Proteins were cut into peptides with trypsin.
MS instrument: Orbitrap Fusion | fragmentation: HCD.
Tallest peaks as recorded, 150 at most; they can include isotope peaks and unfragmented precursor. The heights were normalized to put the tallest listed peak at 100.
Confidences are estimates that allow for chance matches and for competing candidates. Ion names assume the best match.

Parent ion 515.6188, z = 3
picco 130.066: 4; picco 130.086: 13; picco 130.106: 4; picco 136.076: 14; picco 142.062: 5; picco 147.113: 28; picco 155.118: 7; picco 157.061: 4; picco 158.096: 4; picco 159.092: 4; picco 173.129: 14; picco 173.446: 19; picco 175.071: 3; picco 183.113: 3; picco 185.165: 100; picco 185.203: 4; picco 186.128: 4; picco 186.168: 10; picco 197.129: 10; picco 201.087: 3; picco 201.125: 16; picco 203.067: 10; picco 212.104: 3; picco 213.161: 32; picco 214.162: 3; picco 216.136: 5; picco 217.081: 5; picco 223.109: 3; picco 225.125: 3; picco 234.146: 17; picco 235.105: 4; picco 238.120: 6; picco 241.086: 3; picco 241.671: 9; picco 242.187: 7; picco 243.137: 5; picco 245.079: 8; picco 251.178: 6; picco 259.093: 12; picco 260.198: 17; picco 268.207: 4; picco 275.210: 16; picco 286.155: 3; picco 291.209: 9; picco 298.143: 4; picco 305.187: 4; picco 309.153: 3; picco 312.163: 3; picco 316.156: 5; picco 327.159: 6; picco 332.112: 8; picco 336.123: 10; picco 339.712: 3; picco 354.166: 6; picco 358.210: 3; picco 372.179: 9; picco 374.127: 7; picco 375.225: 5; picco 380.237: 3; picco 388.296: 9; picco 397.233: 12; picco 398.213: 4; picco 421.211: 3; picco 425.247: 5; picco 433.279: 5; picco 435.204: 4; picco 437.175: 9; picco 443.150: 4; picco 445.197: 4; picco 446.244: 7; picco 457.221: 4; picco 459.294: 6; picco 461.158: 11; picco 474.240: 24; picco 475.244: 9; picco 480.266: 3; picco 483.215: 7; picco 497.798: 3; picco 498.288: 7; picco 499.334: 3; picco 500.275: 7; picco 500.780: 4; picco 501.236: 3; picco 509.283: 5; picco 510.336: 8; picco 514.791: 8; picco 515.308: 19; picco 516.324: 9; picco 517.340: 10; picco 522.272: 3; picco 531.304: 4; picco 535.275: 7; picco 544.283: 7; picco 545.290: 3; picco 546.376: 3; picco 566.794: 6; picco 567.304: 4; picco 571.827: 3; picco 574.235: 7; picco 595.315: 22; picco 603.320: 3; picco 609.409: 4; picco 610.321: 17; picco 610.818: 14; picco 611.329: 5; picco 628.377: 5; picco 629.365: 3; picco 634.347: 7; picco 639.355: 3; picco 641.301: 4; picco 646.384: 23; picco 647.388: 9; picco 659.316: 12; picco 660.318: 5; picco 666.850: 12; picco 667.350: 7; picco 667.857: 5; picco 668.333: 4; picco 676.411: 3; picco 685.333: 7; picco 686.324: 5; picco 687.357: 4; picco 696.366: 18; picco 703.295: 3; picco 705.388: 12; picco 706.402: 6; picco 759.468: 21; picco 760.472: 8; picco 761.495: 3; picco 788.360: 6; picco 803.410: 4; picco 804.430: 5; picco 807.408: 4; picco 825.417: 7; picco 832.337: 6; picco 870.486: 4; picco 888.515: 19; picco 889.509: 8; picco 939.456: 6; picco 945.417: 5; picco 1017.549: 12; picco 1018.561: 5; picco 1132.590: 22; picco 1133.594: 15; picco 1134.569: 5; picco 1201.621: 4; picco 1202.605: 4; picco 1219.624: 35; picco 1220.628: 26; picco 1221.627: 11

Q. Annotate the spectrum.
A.
185.165,a2
1219.624,y10
213.161,b2
147.113,y1
1220.628,y10 isotope
646.384,y5
1132.590,y9
759.468,y6
888.515,y7
610.321,y10^2
275.210,y2
1133.594,y9 isotope
610.818,y10^2 isotope
130.086,y1-17
1017.549,y8
666.850,y11^2
461.158,internal SDEE
1221.627,y10 2nd isotope
186.168,a2 isotope
517.340,y4
372.179,internal EEI
647.388,y5 isotope
388.296,y3
760.472,y6 isotope
332.112,internal SDE
667.350,y11^2 isotope
500.275,y8-18^2
566.794,y9^2
1018.561,y8 isotope
667.857,y11^2 2nd isotope
628.377,y5-18
316.156,internal ISD
509.283,y8^2
870.486,y7-18
1202.605,y10-17
445.197,internal ISDE
298.143,internal ISD-18
1201.621,y10-18
500.780,y8-18^2 isotope
214.162,b2 isotope
629.365,y5-17
380.237,y6^2
499.334,y4-18

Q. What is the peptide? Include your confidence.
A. LVISDEEIEEIKK
Confidence: 99%
Lower-ranked matches: none in contention

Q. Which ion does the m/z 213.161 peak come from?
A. The ion at m/z 213.161 is b2, corresponding to the first 2 residues (LV), charge 1+.

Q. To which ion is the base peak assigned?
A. The identity of the m/z 185.165 peak is a2: the first 2 residues (LV), charge 1+, minus CO.

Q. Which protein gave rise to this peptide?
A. Aspartyl/glutamyl-tRNA(Asn/Gln) amidotransferase subunit B (gatB, Q8R680), residues 282 to 294.

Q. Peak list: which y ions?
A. y1, y2, y3, y4, y5, y6, y7, y8, y9, y10 and y11.